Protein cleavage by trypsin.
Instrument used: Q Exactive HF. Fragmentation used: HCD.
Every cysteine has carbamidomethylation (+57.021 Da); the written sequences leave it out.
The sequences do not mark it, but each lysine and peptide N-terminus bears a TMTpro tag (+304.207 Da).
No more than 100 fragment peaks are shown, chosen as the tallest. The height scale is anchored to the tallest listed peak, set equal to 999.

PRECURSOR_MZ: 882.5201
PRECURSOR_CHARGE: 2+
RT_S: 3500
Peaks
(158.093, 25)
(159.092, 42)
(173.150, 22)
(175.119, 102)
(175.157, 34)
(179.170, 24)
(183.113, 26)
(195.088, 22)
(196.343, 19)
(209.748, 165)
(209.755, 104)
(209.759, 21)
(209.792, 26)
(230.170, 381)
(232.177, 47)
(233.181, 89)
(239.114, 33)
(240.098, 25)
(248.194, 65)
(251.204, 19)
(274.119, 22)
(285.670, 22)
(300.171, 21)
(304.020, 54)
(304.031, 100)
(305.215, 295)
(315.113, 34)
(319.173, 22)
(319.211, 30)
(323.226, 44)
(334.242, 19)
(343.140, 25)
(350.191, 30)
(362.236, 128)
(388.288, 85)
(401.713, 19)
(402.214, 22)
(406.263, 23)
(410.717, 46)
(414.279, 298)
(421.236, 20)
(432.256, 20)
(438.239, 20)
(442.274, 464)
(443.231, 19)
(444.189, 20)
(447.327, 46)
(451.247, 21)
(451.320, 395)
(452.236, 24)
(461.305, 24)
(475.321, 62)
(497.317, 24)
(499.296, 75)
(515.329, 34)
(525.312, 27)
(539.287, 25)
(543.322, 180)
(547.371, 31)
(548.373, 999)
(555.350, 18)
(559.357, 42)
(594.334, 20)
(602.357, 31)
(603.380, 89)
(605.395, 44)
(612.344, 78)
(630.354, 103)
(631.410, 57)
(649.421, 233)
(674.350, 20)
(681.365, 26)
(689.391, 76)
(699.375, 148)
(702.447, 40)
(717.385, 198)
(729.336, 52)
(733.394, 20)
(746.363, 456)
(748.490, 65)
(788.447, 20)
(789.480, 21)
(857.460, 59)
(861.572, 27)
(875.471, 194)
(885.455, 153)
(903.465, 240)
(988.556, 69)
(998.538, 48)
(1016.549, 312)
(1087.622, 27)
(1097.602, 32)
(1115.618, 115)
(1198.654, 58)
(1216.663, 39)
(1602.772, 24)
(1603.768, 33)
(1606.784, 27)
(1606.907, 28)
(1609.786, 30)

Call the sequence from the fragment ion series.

Given a precursor m/z of 882.5201 and a charge of 2+, the neutral mass equals 1763.026 Da.

With water plus a proton (19.018) as the starting point, the y ladder from the C-terminus reads:
y1 451.320: +432.302 = K(+304.21)
y2 548.373: +97.053 = P
y3 649.421: +101.048 = T
y4 748.490: +99.069 = V
y5 861.572: +113.082 = L/I
Taking the last y ion from MH+ leaves 902.46 = a stretch of undetermined residues

For the b series, read from the N-terminus and start from a proton (1.007):
b1 442.274: +441.267 = H with the terminal +304.21
b2 543.322: +101.048 = T
b3 630.354: +87.032 = S
b4 717.385: +87.031 = S
b5 903.465: +186.080 = W
b6 1016.549: +113.084 = L/I
b7 1115.618: +99.069 = V
b8 1216.663: +101.045 = T
Step from the last b ion to MH+ less water: 529.36 = maybe K(+304.21) + P; order not shown

Matched peptide: HTSSWLVTPK. Calculated mass: 1763.023 Da. Caveat: nothing in these steps tells L from I.

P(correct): 0.99
Labelled peaks:
451.320 y1+ +K
548.373 y2+ +P
649.421 y3+ +T
748.490 y4+ +V
861.572 y5+ +L
442.274 b1+ +H
543.322 b2+ +T
630.354 b3+ +S
717.385 b4+ +S
903.465 b5+ +W
452.236 b5++
1016.549 b6+ +L
1115.618 b7+ +V
1216.663 b8+ +T
631.410 y3-H2O+
525.312 b2-H2O+
612.344 b3-H2O+
699.375 b4-H2O+
885.455 b5-H2O+
443.231 b5-H2O++
998.538 b6-H2O+
1097.602 b7-H2O+
1198.654 b8-H2O+
414.279 a1+
515.329 a2+
602.357 a3+
689.391 a4+
875.471 a5+
988.556 a6+
1087.622 a7+
274.119 int SW
300.171 int WL
159.092 imm(W)
305.215 cleaved tag